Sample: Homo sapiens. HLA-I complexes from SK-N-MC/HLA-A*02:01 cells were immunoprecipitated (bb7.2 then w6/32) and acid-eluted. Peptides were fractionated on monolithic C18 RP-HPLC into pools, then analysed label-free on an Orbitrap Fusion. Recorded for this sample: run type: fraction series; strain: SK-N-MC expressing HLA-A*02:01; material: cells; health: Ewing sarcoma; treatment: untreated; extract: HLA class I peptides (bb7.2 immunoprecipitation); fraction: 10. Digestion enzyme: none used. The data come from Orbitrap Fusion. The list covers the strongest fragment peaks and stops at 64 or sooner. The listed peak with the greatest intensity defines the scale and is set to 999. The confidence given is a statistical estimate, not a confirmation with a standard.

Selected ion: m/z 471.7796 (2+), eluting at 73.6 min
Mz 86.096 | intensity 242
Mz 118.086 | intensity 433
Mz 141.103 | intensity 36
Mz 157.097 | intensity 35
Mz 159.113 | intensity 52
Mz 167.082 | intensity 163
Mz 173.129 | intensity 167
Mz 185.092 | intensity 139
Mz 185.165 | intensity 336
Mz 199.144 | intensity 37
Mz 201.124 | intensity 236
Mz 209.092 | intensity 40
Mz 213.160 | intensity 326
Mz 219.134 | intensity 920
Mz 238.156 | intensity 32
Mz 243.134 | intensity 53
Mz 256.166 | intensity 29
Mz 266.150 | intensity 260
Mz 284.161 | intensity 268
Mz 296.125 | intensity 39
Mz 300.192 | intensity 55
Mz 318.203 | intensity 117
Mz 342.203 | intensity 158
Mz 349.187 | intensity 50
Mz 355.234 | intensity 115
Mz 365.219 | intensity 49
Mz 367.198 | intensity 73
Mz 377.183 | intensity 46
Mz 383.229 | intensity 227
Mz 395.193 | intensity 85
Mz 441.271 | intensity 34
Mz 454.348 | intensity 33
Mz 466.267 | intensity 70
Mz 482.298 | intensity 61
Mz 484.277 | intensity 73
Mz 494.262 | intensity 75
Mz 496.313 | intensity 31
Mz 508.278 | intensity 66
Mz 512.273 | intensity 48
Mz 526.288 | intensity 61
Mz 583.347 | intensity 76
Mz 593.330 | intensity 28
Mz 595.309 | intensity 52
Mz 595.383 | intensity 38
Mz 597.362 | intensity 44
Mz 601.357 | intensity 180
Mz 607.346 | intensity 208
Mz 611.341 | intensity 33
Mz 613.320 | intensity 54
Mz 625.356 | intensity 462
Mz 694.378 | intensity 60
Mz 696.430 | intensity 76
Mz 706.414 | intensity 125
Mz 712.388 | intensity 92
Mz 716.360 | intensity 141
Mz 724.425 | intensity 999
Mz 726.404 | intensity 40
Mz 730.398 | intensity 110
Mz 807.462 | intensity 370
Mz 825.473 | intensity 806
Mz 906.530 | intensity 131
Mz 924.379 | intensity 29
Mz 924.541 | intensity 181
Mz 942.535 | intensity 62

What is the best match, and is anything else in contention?
VLEPSVVTV
Match confidence: 99%

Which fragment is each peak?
{"86.10": "L/I immonium", "118.09": "y1", "157.10": "internal PS-CO", "167.08": "internal PS-H2O", "185.09": "internal PS", "185.17": "a2", "199.14": "internal VV", "201.12": "y2-H2O", "213.16": "b2", "219.13": "y2", "243.13": "internal LE", "266.15": "internal PSV-H2O", "284.16": "internal PSV", "300.19": "y3-H2O", "318.20": "y3", "342.20": "b3", "383.23": "internal PSVV", "484.28": "internal PSVVT", "508.28": "b5-H2O", "526.29": "b5", "583.35": "y6-H2O", "597.36": "a6", "601.36": "y6", "607.35": "b6-H2O", "625.36": "b6", "696.43": "a7", "706.41": "b7-H2O", "712.39": "y7-H2O", "724.43": "b7", "730.40": "y7", "807.46": "b8-H2O", "825.47": "b8"}

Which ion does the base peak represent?
That's b7 at m/z 724.425, in other words the first 7 residues (VLEPSVV), charge 1+.